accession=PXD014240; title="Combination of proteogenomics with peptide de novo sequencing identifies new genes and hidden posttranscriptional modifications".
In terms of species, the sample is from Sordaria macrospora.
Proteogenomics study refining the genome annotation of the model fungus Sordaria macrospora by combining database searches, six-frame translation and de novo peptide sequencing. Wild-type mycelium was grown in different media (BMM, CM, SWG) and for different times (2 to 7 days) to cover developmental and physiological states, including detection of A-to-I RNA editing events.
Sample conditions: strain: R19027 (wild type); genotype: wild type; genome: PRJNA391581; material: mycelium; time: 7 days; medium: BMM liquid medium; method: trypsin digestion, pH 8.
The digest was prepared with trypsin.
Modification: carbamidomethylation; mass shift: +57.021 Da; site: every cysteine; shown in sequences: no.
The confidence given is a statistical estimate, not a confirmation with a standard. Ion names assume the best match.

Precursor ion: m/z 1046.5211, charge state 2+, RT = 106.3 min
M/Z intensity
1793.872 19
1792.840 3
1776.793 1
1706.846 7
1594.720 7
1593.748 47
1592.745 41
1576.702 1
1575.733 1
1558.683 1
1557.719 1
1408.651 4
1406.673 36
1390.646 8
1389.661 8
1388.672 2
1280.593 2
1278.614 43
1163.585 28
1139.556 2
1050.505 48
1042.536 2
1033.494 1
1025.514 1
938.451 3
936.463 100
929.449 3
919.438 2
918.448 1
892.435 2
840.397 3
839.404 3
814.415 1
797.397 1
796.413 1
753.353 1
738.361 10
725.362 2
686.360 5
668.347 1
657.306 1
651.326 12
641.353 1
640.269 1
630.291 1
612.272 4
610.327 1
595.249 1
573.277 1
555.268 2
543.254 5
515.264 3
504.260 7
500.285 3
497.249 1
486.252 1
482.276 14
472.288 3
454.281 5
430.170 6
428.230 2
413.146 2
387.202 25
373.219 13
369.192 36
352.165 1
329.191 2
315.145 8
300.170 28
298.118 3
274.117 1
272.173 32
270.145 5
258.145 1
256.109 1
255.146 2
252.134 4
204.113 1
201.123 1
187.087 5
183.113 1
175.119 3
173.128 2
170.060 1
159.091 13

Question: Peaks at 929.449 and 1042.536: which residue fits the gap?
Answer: The match is leucine or isoleucine (L/I): gap 113.087, residue mass 113.084.

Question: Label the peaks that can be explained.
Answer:
m/z 175.12: y1
m/z 272.17: y2
m/z 373.22: y3
m/z 504.26: y4
m/z 651.33: y5
m/z 738.36: y6
m/z 839.40: y7
m/z 936.46: y8
m/z 1050.51: y9
m/z 1163.59: y10
m/z 1278.61: y11
m/z 1406.67: y12
m/z 1592.75: y13
m/z 1792.84: y15
m/z 300.17: b2
m/z 387.20: b3
m/z 500.29: b4
m/z 686.36: b5
m/z 814.42: b6
m/z 929.45: b7
m/z 1042.54: b8
m/z 255.15: y2-17
m/z 486.25: y4-18
m/z 918.45: y8-18
m/z 919.44: y8-17
m/z 1388.67: y12-18
m/z 1389.66: y12-17
m/z 1575.73: y13-17
m/z 369.19: b3-18
m/z 482.28: b4-18
m/z 668.35: b5-18
m/z 796.41: b6-18
m/z 797.40: b6-17
m/z 1025.51: b8-17
m/z 1139.56: b9-17
m/z 472.29: a4
m/z 173.13: internal-SI-28
m/z 183.11: internal-SI-18
m/z 201.12: internal-SI
m/z 256.11: internal-WS-18
m/z 274.12: internal-WS
m/z 315.15: internal-WQ
m/z 428.23: internal-IWQ
m/z 430.17: internal-WQD
m/z 515.26: internal-SIWQ
m/z 543.25: internal-IWQD
m/z 573.28: internal-WSIW
m/z 159.09: Imm-W
m/z 1593.75: y13+i

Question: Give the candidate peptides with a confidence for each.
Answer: LWSIWQDLNPTSFMTPR
Probability correct: 99%

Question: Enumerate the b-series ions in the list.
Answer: b2, b3, b4, b5, b6, b7 and b8.

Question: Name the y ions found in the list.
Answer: y1, y2, y3, y4, y5, y6, y7, y8, y9, y10, y11, y12, y13 and y15.

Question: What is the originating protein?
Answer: tyrosinase (SMACR_01459, A0A8S8ZTB1), residues 386 to 402.